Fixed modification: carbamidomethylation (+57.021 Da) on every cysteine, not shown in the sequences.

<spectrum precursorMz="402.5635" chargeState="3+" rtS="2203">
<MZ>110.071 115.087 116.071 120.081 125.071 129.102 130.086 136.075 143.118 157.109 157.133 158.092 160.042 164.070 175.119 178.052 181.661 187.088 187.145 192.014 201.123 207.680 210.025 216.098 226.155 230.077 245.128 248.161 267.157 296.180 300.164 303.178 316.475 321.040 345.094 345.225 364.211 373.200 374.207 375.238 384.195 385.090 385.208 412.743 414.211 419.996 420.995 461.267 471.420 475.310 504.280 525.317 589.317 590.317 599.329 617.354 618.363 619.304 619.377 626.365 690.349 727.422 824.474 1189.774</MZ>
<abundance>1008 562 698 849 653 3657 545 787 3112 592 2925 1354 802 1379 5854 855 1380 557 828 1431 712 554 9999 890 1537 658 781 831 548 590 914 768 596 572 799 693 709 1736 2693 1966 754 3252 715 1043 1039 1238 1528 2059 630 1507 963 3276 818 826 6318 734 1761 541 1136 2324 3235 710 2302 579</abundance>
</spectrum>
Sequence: GLNPPKPQAAGR
Probability: 99%
Also possible: none
PTMs: none | Precursor error: +0.8 ppm | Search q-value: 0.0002 | Protein: Antitoxin VapB43 (vapB43, P9WL41) | Residues: 37-48 | Species: Mycobacterium tuberculosis | Observed mass: 1204.669 Da | Residues whose order the peaks leave open: G1-N3, P7-Q8, A10-G11
Identified fragments:
- 175.119: y1+
- 303.178: y3+
- 374.207: y4+
- 599.329: y6+
- 300.164: y6++
- 727.422: y7+
- 364.211: y7++
- 824.474: y8+
- 412.743: y8++
- 461.267: y9++
- 157.109: y1-H2O+
- 158.092: y1-NH3+
- 143.118: a2+

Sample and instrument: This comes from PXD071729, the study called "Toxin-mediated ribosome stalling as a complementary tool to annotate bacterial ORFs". Sample origin: Mycobacterium tuberculosis H37Rv. Protein digestion was performed with trypsin. Measured on Orbitrap Eclipse.